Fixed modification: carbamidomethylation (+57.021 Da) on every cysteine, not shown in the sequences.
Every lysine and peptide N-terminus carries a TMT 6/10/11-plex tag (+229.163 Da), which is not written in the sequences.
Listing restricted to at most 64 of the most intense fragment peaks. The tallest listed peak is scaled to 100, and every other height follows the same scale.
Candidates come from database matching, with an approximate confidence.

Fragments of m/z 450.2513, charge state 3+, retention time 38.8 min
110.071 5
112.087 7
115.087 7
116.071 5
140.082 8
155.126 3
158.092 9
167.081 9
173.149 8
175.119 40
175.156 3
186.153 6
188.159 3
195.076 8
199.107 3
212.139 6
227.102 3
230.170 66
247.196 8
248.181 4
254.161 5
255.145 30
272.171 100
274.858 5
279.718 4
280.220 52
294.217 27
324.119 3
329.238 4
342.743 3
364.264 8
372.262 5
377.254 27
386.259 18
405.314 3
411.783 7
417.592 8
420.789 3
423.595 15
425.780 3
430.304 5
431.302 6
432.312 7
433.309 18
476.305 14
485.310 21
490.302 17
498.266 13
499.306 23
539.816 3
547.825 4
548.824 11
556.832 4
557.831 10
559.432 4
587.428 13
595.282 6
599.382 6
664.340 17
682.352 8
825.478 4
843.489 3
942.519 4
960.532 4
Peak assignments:
  175.119 y1
  272.171 y2
  498.266 y4
  587.428 b1
  294.217 b1^2+
  342.743 b2^2+
  158.092 y1-NH3
  254.161 y2-H2O
  255.145 y2-NH3
  664.340 y6-H3PO4
  377.254 b3-H3PO4^2+
  425.780 b4-H3PO4^2+
  490.302 b5-H3PO4^2+
  559.432 a1
  417.592 precursor-H3PO4^3+
  199.107 internal PE-CO
  227.102 internal PE
  112.087 R-NH3 immonium
  230.170 intact tag
What it could be:
1. KPS[Phospho]PEPR 99%
Mods: phosphorylation on S3 | Monoisotopic mass: 1347.7317 Da | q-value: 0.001 | Source protein: Tight junction protein 2 (TJP2, Q9UDY2) | Observed mass: 1347.732 Da | Order not shown by the fragments: P4-E5

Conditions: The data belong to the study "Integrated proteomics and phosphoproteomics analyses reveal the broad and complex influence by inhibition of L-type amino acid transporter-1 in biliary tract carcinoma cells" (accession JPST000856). Taxonomy: Homo sapiens. Experimental condition: strain: HuCCT1; material: biliary tract cancer cells; extract: IMAC phosphopeptide enrichment. The digesting enzyme was trypsin. Measured on Q Exactive.